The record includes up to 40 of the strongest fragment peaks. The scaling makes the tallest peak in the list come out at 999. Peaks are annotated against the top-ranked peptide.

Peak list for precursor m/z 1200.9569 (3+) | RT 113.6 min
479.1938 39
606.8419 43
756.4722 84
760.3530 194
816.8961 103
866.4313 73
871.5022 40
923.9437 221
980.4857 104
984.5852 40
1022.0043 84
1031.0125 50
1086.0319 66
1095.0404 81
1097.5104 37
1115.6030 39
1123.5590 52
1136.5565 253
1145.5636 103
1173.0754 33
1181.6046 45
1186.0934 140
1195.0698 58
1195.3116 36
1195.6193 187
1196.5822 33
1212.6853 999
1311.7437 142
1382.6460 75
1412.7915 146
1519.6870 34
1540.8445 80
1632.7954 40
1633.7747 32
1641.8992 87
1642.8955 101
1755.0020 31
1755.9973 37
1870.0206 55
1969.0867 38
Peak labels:
m/z 756.4722: y7
m/z 871.5022: y8 +D
m/z 984.5852: y9 +L
m/z 1212.6853: y11 +PM
m/z 606.8419: y11++
m/z 1311.7437: y12 +V
m/z 1412.7915: y13 +T
m/z 1540.8445: y14 +Q
m/z 1641.8992: y15 +T
m/z 1755.0020: y16 +L
m/z 1870.0206: y17 +D
m/z 1969.0867: y18 +V
m/z 479.1938: b4
m/z 1097.5104: b9
m/z 1382.6460: b12 +N(deam)GI
m/z 1519.6870: b13 +H
m/z 760.3530: b13++
m/z 1632.7954: b14 +I
m/z 816.8961: b14++
m/z 866.4313: b15++ +V
m/z 923.9437: b16++ +D
m/z 980.4857: b17++ +L
m/z 1031.0125: b18++ +T
m/z 1095.0404: b19++ +Q
m/z 1145.5636: b20++ +T
m/z 1022.0043: b18-H2O++
m/z 1086.0319: b19-H2O++
m/z 1136.5565: b20-H2O++
m/z 1186.0934: b21-H2O++
m/z 1642.8955: y15 M+1
m/z 1755.9973: y16 M+1
Candidate sequences:
- MAEFIYGERN(deam)GIHIVDLTQTVPMLDAALQVVR (prob. 90%)
Elemental formula: C160H258N42O48S2 | Theoretical neutral mass: 3599.8480 Da | Precursor mass error: +0.2 ppm | Cleavages seen: 15 of 31

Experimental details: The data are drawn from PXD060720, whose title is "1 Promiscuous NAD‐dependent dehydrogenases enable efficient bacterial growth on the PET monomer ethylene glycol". Sample source (organism): Paracoccus denitrificans SD1. The proteins had been digested by trypsin. Fragmentation was carried out by HCD, with Orbitrap Exploris 480 as the instrument.